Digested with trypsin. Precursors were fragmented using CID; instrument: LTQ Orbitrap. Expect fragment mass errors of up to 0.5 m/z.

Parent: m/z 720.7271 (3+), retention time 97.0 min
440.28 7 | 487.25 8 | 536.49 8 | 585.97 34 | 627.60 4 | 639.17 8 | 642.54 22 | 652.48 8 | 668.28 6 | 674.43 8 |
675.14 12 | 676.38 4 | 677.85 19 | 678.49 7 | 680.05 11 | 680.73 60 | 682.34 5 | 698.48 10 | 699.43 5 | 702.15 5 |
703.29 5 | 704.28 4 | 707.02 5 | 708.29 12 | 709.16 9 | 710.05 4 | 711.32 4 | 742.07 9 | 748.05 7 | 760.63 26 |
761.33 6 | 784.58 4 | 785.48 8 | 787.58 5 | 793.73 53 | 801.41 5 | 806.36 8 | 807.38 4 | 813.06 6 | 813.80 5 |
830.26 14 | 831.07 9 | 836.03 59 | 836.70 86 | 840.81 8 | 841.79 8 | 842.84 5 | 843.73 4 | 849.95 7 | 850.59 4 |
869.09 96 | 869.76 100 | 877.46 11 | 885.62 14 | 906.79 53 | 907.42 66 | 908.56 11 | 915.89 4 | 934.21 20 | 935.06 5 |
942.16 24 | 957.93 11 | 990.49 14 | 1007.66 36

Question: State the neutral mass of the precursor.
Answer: Taking the proton mass 1.00728 off the m/z and then multiplying by 3 gives 2159.159 Da.

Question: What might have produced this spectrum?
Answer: HQHQLLISNVLAQSEALMK (confident, 99%)

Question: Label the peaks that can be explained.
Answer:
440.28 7 ? | 487.25 8 ? | 536.49 8 ? | 585.97 34 b10^2 | 627.60 4 ? | 639.17 8 ? | 642.54 22 b11^2 | 652.48 8 ? | 668.28 6 ? | 674.43 8 ? |
675.14 12 y18^3 | 676.38 4 ? | 677.85 19 b12^2 | 678.49 7 ? | 680.05 11 ? | 680.73 60 ? | 682.34 5 ? | 698.48 10 ? | 699.43 5 ? | 702.15 5 ? |
703.29 5 ? | 704.28 4 ? | 707.02 5 ? | 708.29 12 ? | 709.16 9 ? | 710.05 4 ? | 711.32 4 ? | 742.07 9 b13^2 | 748.05 7 ? | 760.63 26 ? |
761.33 6 ? | 784.58 4 ? | 785.48 8 b14^2 | 787.58 5 ? | 793.73 53 ? | 801.41 5 ? | 806.36 8 y7 | 807.38 4 y7 13C | 813.06 6 ? | 813.80 5 ? |
830.26 14 ? | 831.07 9 ? | 836.03 59 ? | 836.70 86 ? | 840.81 8 ? | 841.79 8 ? | 842.84 5 ? | 843.73 4 ? | 849.95 7 b15^2 | 850.59 4 ? |
869.09 96 ? | 869.76 100 ? | 877.46 11 y8 | 885.62 14 b16^2 | 906.79 53 ? | 907.42 66 ? | 908.56 11 ? | 915.89 4 ? | 934.21 20 ? | 935.06 5 ? |
942.16 24 b17^2 | 957.93 11 ? | 990.49 14 y9 | 1007.66 36 b18^2

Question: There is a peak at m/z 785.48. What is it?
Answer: m/z 785.48 corresponds to b14^2, i.e. the first 14 residues (HQHQLLISNVLAQS), charge 2+.

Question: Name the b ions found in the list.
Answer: b10, b11, b12, b13, b14, b15, b16, b17 and b18.

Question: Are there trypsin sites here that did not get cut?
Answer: No.